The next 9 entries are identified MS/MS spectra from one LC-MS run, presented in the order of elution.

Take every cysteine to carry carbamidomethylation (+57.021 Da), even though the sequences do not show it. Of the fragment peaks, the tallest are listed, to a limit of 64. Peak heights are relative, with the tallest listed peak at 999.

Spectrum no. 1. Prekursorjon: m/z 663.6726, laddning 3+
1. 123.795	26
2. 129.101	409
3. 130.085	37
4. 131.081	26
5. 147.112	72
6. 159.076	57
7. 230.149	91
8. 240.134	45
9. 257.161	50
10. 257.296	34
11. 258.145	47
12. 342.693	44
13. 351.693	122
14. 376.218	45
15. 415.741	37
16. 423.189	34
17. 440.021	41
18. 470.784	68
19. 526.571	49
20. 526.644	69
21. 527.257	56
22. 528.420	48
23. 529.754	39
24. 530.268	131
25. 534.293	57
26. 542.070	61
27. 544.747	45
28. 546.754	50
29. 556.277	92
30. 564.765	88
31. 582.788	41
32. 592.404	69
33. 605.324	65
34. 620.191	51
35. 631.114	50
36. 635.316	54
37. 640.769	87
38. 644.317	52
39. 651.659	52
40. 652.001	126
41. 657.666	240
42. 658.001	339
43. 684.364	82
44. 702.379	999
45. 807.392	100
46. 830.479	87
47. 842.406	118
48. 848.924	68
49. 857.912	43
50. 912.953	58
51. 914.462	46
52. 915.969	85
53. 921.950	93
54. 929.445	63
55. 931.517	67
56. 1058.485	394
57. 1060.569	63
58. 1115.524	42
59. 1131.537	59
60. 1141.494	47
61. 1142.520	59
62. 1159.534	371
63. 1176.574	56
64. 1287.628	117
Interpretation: ASSQRPSQSETKPASATQK, 0.99
Mass error: +1.8 ppm
Assigned peaks: [(702.379, "y7"), (129.101, "y1-18"), (1058.485, "b10"), (1159.534, "b11"), (658.001, "precursor-17(3+)"), (657.666, "precursor-18(3+)"), (530.268, "b5"), (351.693, "y7(2+)"), (842.406, "b8"), (1287.628, "b12"), (807.392, "b16(2+)"), (921.950, "b18(2+)"), (230.149, "internal TK"), (830.479, "y8"), (915.969, "y17(2+)"), (684.364, "y7-18"), (147.112, "y1"), (848.924, "b17-18(2+)"), (931.517, "y9"), (605.324, "y6"), (929.445, "b9"), (1060.569, "y10"), (1131.537, "a11"), (1142.520, "b11-17"), (912.953, "b18-18(2+)"), (534.293, "y5"), (159.076, "b2"), (635.316, "b12-18(2+)"), (644.317, "b12(2+)"), (257.161, "y2-18"), (258.145, "y2-17"), (376.218, "y3"), (342.693, "y7-18(2+)"), (857.912, "b17(2+)"), (529.754, "b10(2+)"), (415.741, "y8(2+)"), (130.085, "y1-17"), (131.081, "a2")]

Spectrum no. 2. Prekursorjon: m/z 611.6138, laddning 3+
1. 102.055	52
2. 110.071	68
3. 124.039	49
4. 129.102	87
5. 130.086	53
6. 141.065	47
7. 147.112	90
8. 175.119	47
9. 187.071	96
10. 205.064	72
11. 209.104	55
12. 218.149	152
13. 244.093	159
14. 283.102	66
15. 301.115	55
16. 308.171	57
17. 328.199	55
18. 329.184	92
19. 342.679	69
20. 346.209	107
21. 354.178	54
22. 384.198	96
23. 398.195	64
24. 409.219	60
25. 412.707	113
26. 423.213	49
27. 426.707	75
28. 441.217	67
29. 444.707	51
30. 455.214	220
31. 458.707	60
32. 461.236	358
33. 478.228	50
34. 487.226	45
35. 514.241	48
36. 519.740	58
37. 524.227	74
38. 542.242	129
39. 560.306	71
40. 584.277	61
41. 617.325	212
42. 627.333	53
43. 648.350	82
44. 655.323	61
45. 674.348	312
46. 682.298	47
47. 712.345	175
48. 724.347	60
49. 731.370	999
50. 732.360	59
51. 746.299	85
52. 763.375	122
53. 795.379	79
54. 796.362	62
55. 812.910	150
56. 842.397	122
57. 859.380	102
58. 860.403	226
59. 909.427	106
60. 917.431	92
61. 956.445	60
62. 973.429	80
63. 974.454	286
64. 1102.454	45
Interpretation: LGM(+15.99)HSLGM(+15.99)GGEGGGVDQAK, 0.99
Mass error: +0.2 ppm
Assigned peaks: [(731.370, "y8"), (461.236, "y4"), (674.348, "y7"), (974.454, "y11"), (860.403, "y9"), (455.214, "b4"), (617.325, "y6"), (712.345, "b7"), (244.093, "internal DQ"), (218.149, "y2"), (542.242, "b5"), (842.397, "y9-18"), (346.209, "y3"), (909.427, "b10-64"), (859.380, "b8"), (187.071, "internal GE"), (917.431, "y10"), (329.184, "y3-17"), (147.112, "y1"), (129.102, "y1-18"), (648.350, "b7-64"), (973.429, "b10"), (795.379, "b8-64"), (524.227, "b5-18"), (205.064, "internal GM(+15.99)"), (560.306, "y5"), (110.071, "imm(H)"), (655.323, "b6"), (956.445, "y11-18"), (458.707, "b9(2+)"), (328.199, "y3-18"), (301.115, "internal GGEG"), (627.333, "a6"), (130.086, "y1-17"), (102.055, "imm(E)"), (514.241, "a5"), (1102.454, "b11")]

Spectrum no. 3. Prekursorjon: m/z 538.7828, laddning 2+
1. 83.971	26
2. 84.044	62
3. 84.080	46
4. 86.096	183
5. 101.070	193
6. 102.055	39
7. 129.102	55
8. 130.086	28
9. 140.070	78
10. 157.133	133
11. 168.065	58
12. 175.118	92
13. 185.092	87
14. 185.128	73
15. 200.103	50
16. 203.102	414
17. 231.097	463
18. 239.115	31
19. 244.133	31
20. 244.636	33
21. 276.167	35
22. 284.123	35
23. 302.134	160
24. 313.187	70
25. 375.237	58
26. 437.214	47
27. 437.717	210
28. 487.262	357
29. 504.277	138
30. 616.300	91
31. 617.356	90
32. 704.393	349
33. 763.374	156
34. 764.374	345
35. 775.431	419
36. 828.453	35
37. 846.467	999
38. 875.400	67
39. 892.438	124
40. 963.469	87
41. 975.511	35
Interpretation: TEAASLEVTR, 0.99
Mass error: +0.1 ppm
Assigned peaks: [(846.467, "y8"), (231.097, "b2"), (775.431, "y7"), (203.102, "a2"), (704.393, "y6"), (86.096, "imm(L/I)"), (302.134, "b3"), (504.277, "y4"), (175.118, "y1"), (617.356, "y5"), (84.044, "imm(E-18)"), (375.237, "y3"), (102.055, "imm(E)"), (284.123, "b3-18"), (276.167, "y2"), (828.453, "y8-18"), (975.511, "y9")]

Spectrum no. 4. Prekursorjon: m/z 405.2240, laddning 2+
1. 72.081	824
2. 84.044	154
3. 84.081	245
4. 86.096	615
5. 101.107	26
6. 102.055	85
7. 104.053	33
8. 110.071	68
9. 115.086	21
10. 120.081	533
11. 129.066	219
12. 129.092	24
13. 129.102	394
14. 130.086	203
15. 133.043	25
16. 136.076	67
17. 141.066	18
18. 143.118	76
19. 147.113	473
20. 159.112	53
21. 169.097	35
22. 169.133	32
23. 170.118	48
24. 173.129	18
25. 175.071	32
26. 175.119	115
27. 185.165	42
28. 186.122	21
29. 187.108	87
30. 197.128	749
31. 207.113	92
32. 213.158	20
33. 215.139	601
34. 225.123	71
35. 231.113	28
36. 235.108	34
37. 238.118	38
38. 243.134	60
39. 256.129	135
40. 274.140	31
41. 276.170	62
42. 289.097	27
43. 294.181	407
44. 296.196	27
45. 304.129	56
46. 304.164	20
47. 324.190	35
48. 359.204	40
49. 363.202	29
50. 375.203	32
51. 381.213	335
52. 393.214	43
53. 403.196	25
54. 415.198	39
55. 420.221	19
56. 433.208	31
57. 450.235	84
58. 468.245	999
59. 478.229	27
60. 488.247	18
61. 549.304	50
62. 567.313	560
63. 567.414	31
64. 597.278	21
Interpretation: EIVSSFK, 0.99
Mass error: +0.5 ppm
Assigned peaks: [(468.245, "y4"), (72.081, "imm(V)"), (86.096, "imm(L/I)"), (215.139, "a2"), (567.313, "y5"), (120.081, "imm(F)"), (147.113, "y1"), (294.181, "y2"), (129.102, "y1-18"), (381.213, "y3"), (84.081, "imm(K-17)"), (130.086, "y1-17"), (84.044, "imm(E-18)"), (256.129, "internal VSS-18"), (207.113, "internal SF-28"), (187.108, "internal VS"), (102.055, "a1"), (450.235, "y4-18"), (225.123, "b2-18"), (276.170, "y2-18"), (243.134, "b2"), (159.112, "internal VS-28"), (549.304, "y5-18"), (185.165, "internal IV-28"), (169.097, "internal VS-18"), (324.190, "b3-18"), (235.108, "internal SF"), (175.071, "internal SS"), (274.140, "internal VSS"), (363.202, "y3-18"), (101.107, "imm(K)"), (213.158, "internal IV")]

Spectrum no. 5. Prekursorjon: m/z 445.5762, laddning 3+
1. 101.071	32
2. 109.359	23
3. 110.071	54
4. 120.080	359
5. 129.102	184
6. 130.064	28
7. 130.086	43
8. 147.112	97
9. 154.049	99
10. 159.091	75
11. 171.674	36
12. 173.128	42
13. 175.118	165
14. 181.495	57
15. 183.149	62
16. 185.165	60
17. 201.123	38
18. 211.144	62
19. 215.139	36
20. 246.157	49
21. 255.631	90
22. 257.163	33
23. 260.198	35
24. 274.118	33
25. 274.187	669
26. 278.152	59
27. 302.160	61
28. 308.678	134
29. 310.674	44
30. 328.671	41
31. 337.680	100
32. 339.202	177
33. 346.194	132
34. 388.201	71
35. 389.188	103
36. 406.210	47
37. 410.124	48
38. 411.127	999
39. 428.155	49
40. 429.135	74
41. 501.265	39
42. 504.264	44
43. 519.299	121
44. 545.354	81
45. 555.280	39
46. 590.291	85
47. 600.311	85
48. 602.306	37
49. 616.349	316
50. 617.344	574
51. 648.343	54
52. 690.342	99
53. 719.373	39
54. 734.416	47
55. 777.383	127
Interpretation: KKEDFAPLQMK, 0.99
Mass error: +0.3 ppm
Assigned peaks: [(120.080, "imm(F)"), (616.349, "y5"), (129.102, "b2(2+)"), (339.202, "internal PLQ"), (308.678, "y5(2+)"), (519.299, "y4"), (389.188, "y3-17"), (147.112, "y1"), (388.201, "y3-18"), (278.152, "y2"), (648.343, "b5"), (406.210, "y3"), (130.086, "y1-17"), (501.265, "b4"), (719.373, "b6"), (101.071, "imm(Q)")]

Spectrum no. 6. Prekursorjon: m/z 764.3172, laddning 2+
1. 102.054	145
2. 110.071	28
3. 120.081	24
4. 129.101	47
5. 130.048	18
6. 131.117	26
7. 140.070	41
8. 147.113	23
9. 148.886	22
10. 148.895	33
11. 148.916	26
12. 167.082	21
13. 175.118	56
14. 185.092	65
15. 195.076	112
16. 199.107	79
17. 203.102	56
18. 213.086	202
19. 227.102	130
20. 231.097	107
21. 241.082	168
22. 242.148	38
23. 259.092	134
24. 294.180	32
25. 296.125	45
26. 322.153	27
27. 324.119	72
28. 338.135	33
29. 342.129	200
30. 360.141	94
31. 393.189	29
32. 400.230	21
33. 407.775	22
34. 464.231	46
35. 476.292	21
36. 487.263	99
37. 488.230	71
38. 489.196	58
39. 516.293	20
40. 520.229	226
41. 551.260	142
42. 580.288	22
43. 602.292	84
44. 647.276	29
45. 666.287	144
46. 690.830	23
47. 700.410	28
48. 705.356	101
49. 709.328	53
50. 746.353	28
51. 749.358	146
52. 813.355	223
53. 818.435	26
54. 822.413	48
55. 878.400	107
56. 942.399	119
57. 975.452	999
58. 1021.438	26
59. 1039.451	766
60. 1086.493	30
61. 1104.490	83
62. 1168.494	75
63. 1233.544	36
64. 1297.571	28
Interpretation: ETEEPEFDSAAM(+15.99)R, 0.99
Mass error: +0.2 ppm
Assigned peaks: [(975.452, "y9-64"), (1039.451, "y9"), (520.229, "y9(2+)"), (813.355, "y7"), (213.086, "b2-18"), (342.129, "b3-18"), (241.082, "internal EE-18"), (749.358, "y7-64"), (102.054, "a1"), (666.287, "y6"), (551.260, "y5"), (259.092, "internal EE"), (227.102, "internal EP"), (942.399, "y8"), (231.097, "b2"), (878.400, "y8-64"), (487.263, "y5-64"), (360.141, "b3"), (602.292, "y6-64"), (1104.490, "y10-64"), (199.107, "internal EP-28"), (1168.494, "y10"), (488.230, "y9-64(2+)"), (489.196, "internal PEFD"), (175.118, "y1"), (203.102, "a2"), (464.231, "y4"), (1233.544, "y11-64"), (393.189, "y3"), (322.153, "y2"), (1021.438, "y9-18"), (120.081, "imm(F)"), (400.230, "y4-64")]
Further peaks fit a co-eluting peptide: LQSNEHLPADQFK [z=2] - y1 147.113, b2 242.148, y2 294.180, y6 705.356, b6 709.328, y7 818.435, b7 822.413

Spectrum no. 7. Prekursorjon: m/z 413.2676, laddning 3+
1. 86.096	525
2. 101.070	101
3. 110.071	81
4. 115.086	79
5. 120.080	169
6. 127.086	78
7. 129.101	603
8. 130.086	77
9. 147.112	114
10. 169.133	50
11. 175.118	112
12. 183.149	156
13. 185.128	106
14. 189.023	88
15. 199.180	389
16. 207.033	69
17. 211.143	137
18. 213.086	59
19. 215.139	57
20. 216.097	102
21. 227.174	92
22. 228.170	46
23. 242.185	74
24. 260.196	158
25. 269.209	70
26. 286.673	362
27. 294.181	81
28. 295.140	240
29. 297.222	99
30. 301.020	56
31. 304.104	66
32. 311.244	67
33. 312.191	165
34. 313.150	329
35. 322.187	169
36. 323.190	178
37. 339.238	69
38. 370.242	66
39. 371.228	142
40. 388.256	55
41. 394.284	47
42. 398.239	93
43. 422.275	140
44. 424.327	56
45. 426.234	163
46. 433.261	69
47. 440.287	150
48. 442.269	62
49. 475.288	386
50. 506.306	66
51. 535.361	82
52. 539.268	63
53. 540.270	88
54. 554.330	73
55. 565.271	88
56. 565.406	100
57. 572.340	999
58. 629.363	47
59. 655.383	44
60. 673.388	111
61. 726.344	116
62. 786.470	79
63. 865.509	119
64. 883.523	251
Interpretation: LLKPLTPSQLK, 0.99
Mass error: +0.3 ppm
Assigned peaks: [(572.340, "y5"), (129.101, "y1-18"), (86.096, "imm(L/I)"), (199.180, "a2"), (475.288, "y4"), (286.673, "y5(2+)"), (313.150, "internal PSQ"), (883.523, "y8"), (295.140, "internal PSQ-18"), (312.191, "internal PLT"), (426.234, "internal PSQL"), (260.196, "y2"), (183.149, "internal PL-28"), (440.287, "internal KPLT"), (371.228, "y3-17"), (211.143, "internal PL"), (865.509, "y8-18"), (147.112, "y1"), (673.388, "y6"), (216.097, "internal SQ"), (101.070, "imm(Q)"), (565.406, "b5"), (227.174, "b2"), (294.181, "internal PLT-18"), (786.470, "y7"), (130.086, "y1-17"), (242.185, "y2-18"), (554.330, "y5-18"), (339.238, "internal LKP"), (433.261, "y8-18(2+)"), (506.306, "y9(2+)"), (370.242, "y3-18"), (442.269, "y8(2+)"), (215.139, "internal LT"), (388.256, "y3"), (169.133, "b3-18(2+)"), (655.383, "y6-18")]

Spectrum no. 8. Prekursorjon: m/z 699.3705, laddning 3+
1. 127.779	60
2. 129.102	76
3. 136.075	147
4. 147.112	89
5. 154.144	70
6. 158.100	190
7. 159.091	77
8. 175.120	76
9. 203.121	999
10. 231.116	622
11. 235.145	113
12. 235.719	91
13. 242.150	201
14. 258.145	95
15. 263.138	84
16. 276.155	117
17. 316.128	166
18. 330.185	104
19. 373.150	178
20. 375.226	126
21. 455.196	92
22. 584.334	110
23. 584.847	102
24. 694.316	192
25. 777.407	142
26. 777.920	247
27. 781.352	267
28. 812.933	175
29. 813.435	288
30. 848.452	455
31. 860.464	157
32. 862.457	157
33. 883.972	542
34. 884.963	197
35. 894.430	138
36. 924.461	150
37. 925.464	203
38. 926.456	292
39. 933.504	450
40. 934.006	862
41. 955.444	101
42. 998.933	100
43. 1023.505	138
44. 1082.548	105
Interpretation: MVVAAAGDVDHKELTALVEK, 0.90
Mass error: -4.1 ppm
Assigned peaks: [(203.121, "a2"), (934.006, "y18(2+) 13C"), (231.116, "b2"), (883.972, "y17(2+)"), (848.452, "y16(2+)"), (933.504, "y18(2+)"), (813.435, "y15(2+) 13C"), (242.150, "internal VAA"), (812.933, "y15(2+)"), (777.407, "y14(2+)"), (375.226, "y3"), (276.155, "y2"), (584.334, "y10(2+)"), (330.185, "b3"), (258.145, "y2-18"), (147.112, "y1"), (129.102, "y1-18")]

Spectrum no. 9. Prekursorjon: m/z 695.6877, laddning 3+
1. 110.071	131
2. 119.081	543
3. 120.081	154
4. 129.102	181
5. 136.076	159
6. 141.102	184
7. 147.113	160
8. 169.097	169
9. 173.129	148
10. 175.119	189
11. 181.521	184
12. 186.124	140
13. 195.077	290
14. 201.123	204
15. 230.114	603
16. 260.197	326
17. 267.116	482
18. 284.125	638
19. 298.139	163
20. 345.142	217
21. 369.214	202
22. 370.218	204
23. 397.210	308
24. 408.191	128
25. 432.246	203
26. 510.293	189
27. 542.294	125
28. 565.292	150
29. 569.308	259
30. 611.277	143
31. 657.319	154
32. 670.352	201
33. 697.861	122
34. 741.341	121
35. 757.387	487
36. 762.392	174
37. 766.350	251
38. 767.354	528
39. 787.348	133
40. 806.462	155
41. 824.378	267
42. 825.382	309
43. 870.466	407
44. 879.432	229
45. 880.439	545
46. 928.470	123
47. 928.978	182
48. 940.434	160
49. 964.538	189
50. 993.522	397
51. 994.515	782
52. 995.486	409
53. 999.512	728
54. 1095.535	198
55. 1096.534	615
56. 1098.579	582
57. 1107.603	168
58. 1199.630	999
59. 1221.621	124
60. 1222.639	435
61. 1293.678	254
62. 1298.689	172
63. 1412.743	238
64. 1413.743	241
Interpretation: TQDSLQNVTVELSTHGDLK, 0.99
Mass error: +1.3 ppm
Assigned peaks: [(1199.630, "y11"), (999.512, "y9"), (230.114, "b2"), (1098.579, "y10"), (757.387, "y7"), (870.466, "y8"), (260.197, "y2"), (569.308, "y5"), (1413.743, "y13 13C"), (1412.743, "y13"), (345.142, "b3"), (432.246, "y4"), (670.352, "y6"), (928.978, "y17(2+) 13C"), (129.102, "y1-18"), (762.392, "y14-17(2+)"), (1298.689, "y12"), (147.113, "y1"), (110.071, "imm(H)"), (928.470, "y17(2+)"), (697.861, "y13-18(2+)")]

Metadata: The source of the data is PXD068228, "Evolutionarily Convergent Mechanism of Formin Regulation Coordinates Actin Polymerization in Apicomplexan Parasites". Biological source: Toxoplasma gondii ME49. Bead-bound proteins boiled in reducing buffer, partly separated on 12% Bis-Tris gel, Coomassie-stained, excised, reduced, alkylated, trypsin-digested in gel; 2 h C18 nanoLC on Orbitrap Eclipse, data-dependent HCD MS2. Experimental condition: strain: ME49; extract: in-gel tryptic digest. The proteins were cleaved with trypsin. The spectra were recorded on Orbitrap Eclipse.